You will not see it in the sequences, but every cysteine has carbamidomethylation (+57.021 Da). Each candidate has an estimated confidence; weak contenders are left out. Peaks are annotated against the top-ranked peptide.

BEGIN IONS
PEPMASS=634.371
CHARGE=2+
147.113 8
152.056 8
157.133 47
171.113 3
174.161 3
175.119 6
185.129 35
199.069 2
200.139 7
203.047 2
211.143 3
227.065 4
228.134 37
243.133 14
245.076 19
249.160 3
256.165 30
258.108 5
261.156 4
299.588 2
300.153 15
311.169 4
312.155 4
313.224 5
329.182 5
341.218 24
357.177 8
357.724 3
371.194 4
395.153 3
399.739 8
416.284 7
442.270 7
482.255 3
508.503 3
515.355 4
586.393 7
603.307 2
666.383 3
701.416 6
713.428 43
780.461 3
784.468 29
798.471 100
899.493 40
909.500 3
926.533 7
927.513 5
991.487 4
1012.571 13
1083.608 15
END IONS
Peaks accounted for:
- y1+ +R, 175.119
- y7+, 713.428
- y8+ +A, 784.468
- y9+ +D, 899.493
- y10+ +I, 1012.571
- y11+ +A, 1083.608
- b2+ +AI, 185.129
- b3+ +A, 256.165
- a2+, 157.133
- internal GI, 171.113
- internal PL, 211.143
- internal AID, 300.153
- internal LSAG, 329.182
- internal AIDA, 371.194
Top hit: AIAIDAPLSAGIR [confident]
Molecular formula: C56H98N16O17 | Monoisotopic mass: 1266.7296 Da | Intensity explained: 46% | Bond coverage: 6 of 12 | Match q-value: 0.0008 | Measured neutral mass: 1266.727 Da | Stretches of unproven order: A1-I2, P7-I12

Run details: The sample was taken from Caenorhabditis elegans. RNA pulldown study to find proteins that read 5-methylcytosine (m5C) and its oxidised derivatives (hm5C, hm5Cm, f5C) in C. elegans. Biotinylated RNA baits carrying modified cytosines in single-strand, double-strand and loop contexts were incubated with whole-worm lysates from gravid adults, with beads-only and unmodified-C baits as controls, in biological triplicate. Conditions of this sample: material: whole worm lysate, RNA bait pulldown; time: gravid adult; medium: NGM plates with E. coli HB101. The digestion used trypsin. Spectra from Q Exactive. Fragments with a clear isotope pattern were recalculated as singly charged ions.